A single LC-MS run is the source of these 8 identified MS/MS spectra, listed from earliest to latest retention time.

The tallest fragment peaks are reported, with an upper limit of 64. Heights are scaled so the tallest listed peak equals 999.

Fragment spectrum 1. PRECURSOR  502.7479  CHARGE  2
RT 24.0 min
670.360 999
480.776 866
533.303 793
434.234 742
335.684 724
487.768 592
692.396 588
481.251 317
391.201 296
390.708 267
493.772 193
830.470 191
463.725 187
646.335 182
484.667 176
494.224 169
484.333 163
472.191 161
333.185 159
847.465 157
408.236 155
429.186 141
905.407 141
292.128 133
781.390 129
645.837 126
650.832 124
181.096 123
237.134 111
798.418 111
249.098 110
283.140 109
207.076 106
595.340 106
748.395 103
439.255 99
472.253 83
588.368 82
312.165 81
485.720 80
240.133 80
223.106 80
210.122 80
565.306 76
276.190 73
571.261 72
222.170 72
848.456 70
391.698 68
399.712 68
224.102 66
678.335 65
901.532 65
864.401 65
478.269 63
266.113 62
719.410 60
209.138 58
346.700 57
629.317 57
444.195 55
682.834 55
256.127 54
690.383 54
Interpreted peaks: 207.076 b1; 333.185 y3; 335.684 y6(2+); 390.708 y7-H2O(2+); 391.201 y7-NH3(2+); 399.712 y7(2+); 434.234 y4; 444.195 a3; 472.191 b3; 533.303 y5; 571.261 b4; 670.360 y6; 781.390 y7-NH3; 798.418 y7
Likeliest peptide: [Carbamyl]-YQHVTGTR
How sure: 99%
Other candidates: nothing close
Share of listed intensity explained: 40%; Backbone bonds with an ion: 5 of 7; Species: Homo sapiens

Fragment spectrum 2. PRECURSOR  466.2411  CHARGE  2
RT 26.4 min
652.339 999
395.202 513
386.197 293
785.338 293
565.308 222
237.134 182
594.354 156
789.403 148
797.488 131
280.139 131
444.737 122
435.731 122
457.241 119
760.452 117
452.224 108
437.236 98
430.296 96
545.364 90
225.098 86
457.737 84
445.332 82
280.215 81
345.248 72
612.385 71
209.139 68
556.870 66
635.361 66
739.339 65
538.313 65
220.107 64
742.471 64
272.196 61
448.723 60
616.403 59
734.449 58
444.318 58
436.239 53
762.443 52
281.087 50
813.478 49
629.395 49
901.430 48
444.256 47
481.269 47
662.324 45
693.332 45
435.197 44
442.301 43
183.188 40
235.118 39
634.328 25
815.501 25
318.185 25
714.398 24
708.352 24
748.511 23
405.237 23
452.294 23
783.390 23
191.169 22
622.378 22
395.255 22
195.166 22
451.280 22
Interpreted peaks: 225.098 int HS; 280.139 b2; 386.197 y6-H2O(2+); 395.202 y6(2+); 435.197 y3-NH3; 452.224 y3; 565.308 y4; 634.328 y5-H2O; 652.339 y5; 789.403 y6
Likeliest peptide: [Carbamyl]-VHSIYNR
How sure: 95%
Other candidates: nothing close
Share of listed intensity explained: 42%; Backbone bonds with an ion: 4 of 6; Species: Homo sapiens

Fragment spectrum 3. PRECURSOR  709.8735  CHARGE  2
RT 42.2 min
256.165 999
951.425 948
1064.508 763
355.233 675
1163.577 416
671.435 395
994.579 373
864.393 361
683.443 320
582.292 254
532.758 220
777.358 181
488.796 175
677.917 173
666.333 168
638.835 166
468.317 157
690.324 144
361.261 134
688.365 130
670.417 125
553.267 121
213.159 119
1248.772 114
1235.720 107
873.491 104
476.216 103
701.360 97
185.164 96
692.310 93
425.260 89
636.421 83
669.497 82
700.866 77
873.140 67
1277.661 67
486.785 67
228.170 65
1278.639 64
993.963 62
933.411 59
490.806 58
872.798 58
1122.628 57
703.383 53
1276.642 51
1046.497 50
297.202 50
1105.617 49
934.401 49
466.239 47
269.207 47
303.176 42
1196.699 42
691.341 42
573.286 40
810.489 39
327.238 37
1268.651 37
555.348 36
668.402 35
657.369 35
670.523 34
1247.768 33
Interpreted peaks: 185.164 int IV-CO; 213.159 int IV; 228.170 a2; 256.165 b2; 303.176 y2; 327.238 a3; 355.233 b3; 466.239 y3; 468.317 b4; 476.216 y8(2+); 532.758 y9(2+); 553.267 y4; 555.348 b5; 573.286 y10-H2O(2+); 582.292 y10(2+); 638.835 y11(2+); 690.324 y5; 700.866 precursor-H2O(2+); 701.360 precursor-NH3(2+); 777.358 y6; 864.393 y7; 933.411 y8-H2O; 934.401 y8-NH3; 951.425 y8; 1046.497 y9-H2O; 1064.508 y9; 1163.577 y10
Likeliest peptide: [Carbamyl]-VIVLSSSHSYQR
How sure: 99%
Other candidates: nothing close
Share of listed intensity explained: 63%; Backbone bonds with an ion: 10 of 11; Species: Homo sapiens

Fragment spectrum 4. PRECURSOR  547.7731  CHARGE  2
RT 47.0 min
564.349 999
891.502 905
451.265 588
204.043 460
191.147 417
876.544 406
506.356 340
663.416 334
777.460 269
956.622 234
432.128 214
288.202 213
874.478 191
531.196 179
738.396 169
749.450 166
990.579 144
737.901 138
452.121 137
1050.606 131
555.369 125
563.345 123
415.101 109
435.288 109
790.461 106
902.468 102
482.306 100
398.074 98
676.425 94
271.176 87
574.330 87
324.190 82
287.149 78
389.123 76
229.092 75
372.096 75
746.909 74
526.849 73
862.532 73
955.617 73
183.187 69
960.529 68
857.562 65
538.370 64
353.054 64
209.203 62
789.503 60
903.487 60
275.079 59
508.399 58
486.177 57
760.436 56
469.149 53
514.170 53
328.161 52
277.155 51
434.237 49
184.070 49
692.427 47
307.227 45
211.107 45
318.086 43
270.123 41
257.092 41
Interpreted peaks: 204.043 b1; 229.092 int NN; 271.176 y2-NH3; 277.155 int LY; 288.202 y2; 318.086 b2; 328.161 int NNV; 415.101 b3-NH3; 432.128 b3; 434.237 y3-NH3; 451.265 y3; 514.170 b4-NH3; 531.196 b4; 564.349 y4; 663.416 y5; 760.436 y6-NH3; 777.460 y6; 874.478 y7-NH3; 891.502 y7
Likeliest peptide: [Carbamyl]-C[Carbamidomethyl]NNVLYIR
How sure: 99%
Other candidates: nothing close
Share of listed intensity explained: 50%; Backbone bonds with an ion: 6 of 7; Species: Homo sapiens

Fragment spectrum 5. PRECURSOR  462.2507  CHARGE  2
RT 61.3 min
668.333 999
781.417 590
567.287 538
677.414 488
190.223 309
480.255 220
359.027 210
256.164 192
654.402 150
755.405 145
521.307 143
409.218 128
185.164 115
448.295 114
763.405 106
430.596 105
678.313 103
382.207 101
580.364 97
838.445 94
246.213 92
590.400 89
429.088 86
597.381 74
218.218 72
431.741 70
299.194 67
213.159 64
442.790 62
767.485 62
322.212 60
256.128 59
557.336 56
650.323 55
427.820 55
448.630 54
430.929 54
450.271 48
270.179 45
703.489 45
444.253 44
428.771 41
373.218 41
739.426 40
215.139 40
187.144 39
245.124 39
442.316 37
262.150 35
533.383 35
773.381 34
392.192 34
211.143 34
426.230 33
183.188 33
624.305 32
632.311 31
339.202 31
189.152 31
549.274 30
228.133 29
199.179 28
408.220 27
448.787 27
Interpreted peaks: 187.144 int LT-CO; 215.139 int LT; 245.124 y2-NH3; 256.164 b2; 262.150 y2; 339.202 b3-H2O; 382.207 y7-H2O(2+); 392.192 y3-NH3; 409.218 y3; 426.230 b4-H2O; 480.255 y4; 549.274 y5-H2O; 567.287 y5; 650.323 y6-H2O; 668.333 y6; 763.405 y7-H2O; 781.417 y7
Likeliest peptide: [Carbamyl]-VLTSAFSR
How sure: 99%
Other candidates: nothing close
Share of listed intensity explained: 46%; Backbone bonds with an ion: 6 of 7; Species: Homo sapiens

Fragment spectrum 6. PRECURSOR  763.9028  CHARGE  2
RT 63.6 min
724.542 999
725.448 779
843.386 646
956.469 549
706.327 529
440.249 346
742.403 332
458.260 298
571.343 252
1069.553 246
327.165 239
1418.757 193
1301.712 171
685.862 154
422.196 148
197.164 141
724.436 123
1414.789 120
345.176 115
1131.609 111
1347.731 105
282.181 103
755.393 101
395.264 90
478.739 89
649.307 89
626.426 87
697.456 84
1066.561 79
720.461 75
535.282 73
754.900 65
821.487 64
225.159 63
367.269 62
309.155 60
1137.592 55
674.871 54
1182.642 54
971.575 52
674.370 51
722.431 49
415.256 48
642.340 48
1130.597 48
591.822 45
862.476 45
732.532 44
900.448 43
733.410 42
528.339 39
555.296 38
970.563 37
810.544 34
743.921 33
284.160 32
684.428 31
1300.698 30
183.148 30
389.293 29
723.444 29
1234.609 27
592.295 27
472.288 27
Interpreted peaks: 327.165 b3-H2O; 345.176 b3; 415.256 int STLI; 422.196 y8(2+); 440.249 b4-H2O; 458.260 b4; 478.739 y9(2+); 535.282 y10(2+); 571.343 b5; 591.822 y11(2+); 642.340 y12(2+); 649.307 y6; 684.428 b6; 685.862 y13(2+); 706.327 y7; 754.900 precursor-H2O(2+); 755.393 precursor-NH3(2+); 821.487 b7; 843.386 y8; 956.469 y9; 1069.553 y10; 1182.642 y11
Likeliest peptide: [Carbamyl]-LSTLILHGGGTVC[Carbamidomethyl]R
How sure: 90%
Other candidates: nothing close
Share of listed intensity explained: 48%; Backbone bonds with an ion: 8 of 13; Species: Homo sapiens

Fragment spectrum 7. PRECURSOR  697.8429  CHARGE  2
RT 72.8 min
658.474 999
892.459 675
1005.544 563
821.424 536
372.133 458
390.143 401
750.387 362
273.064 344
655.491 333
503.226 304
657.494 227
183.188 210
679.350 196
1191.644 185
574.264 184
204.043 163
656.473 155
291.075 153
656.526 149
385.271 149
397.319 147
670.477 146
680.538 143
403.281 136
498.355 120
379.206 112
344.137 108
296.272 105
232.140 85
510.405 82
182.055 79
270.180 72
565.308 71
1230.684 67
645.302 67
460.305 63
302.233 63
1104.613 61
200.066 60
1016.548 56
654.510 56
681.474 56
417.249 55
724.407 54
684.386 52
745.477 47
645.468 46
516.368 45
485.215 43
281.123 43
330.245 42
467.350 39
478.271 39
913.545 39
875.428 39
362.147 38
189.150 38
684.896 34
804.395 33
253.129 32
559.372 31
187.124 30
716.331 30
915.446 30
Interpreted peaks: 204.043 b1; 232.140 y2; 273.064 b2-H2O; 291.075 b2; 362.147 a3; 372.133 b3-H2O; 379.206 y3; 390.143 b3; 478.271 y4; 485.215 b4-H2O; 503.226 b4; 565.308 y5; 574.264 b5; 645.302 b6; 679.350 y6; 716.331 b7; 750.387 y7; 804.395 y8-NH3; 821.424 y8; 875.428 y9-NH3; 892.459 y9; 1005.544 y10; 1104.613 y11; 1191.644 y12
Likeliest peptide: [Carbamyl]-C[Carbamidomethyl]SVLAAANSVFGR
How sure: 99%
Other candidates: nothing close
Share of listed intensity explained: 54%; Backbone bonds with an ion: 11 of 12; Species: Homo sapiens

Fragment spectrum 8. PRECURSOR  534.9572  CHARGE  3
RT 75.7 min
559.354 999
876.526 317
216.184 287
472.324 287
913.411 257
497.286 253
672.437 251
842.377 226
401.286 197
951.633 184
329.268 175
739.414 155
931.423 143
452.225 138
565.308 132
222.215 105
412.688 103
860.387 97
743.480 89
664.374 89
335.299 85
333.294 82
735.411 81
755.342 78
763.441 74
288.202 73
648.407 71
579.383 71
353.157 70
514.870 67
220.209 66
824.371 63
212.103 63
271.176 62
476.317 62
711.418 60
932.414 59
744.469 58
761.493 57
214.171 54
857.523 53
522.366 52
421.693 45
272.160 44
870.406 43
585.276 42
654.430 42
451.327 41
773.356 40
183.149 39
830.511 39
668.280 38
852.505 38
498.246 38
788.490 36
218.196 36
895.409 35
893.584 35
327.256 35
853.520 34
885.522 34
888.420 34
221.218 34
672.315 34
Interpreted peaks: 271.176 y2-NH3; 272.160 int SAL; 288.202 y2; 401.286 y3; 421.693 b8-H2O(2+); 472.324 y4; 498.246 b4; 559.354 y5; 585.276 b5; 654.430 y6-H2O; 672.315 b6; 672.437 y6; 743.480 y7; 755.342 b7-H2O; 773.356 b7; 830.511 y8; 842.377 b8-H2O; 860.387 b8; 913.411 b9-H2O; 931.423 b9
Likeliest peptide: [Carbamyl]-LFGHSSTSALSAILR
How sure: 99%
Other candidates: nothing close
Share of listed intensity explained: 45%; Backbone bonds with an ion: 10 of 14; Species: Homo sapiens

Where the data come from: In terms of species, the sample is from Homo sapiens. The study examines how HER2-positive BT-474 breast cancer cells respond to the kinase inhibitor lapatinib and how kinome reprogramming and signalling rewiring arise in an established lapatinib-resistant cell line model. Proteome, kinome and phosphoproteome were profiled by mass spectrometry in three biological replicates. Recorded for this sample: strain: BT-474; material: cultured breast cancer cells; extract: full proteome, hydrophilic strong anion exchange fractionation; fraction: 2. Digestion: trypsin. Dissociation method: HCD.